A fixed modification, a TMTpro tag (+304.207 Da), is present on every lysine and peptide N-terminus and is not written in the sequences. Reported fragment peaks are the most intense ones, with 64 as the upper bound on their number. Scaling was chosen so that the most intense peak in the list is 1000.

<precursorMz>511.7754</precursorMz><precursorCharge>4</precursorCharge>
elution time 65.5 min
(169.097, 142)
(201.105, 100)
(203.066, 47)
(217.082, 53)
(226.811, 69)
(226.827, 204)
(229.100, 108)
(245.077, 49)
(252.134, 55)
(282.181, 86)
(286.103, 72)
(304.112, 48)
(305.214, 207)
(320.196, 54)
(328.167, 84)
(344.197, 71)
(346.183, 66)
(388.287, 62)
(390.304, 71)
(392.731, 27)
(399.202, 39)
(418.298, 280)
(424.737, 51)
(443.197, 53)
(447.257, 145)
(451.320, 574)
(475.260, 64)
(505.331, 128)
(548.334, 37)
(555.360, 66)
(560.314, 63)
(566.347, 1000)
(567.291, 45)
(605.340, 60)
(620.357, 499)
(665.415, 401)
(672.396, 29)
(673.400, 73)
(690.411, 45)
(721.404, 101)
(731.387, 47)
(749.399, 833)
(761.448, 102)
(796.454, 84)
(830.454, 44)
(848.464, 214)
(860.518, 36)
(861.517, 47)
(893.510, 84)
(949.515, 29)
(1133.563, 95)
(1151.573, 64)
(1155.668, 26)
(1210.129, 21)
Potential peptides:
#1 LSDEVTDSPMVDK (99%)
Modified residues: only the fixed ones
Molecular formula: C75[13C]14H148N16[15N]4O31S
Calculated mass: 2043.0691 Da
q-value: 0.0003
Neutral mass: 2043.072 Da
Order not fixed by the main ion series: D7-S8
Assignments:
  201.11 internal-PM-CO
  203.07 internal-SD
  217.08 internal-TD
  229.10 internal-PM
  245.08 internal-DE
  286.10 internal-TDS-H2O
  304.11 internal-TDS
  305.21 whole tag
  328.17 internal-PMV
  390.30 a1
  418.30 b1
  443.20 internal-PMVD
  447.26 y5^2
  451.32 y1
  505.33 b2
  548.33 y2-H2O
  566.35 y2
  620.36 b3
  665.42 y3
  721.40 a4
  731.39 b4-H2O
  749.40 b4
  796.45 y4
  830.45 b5-H2O
  848.46 b5
  893.51 y5
  949.52 b6
  1133.56 b8-H2O
  1151.57 b8

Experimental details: The proteins underwent trypsin digestion. The mass spectrometer was Orbitrap Fusion Lumos.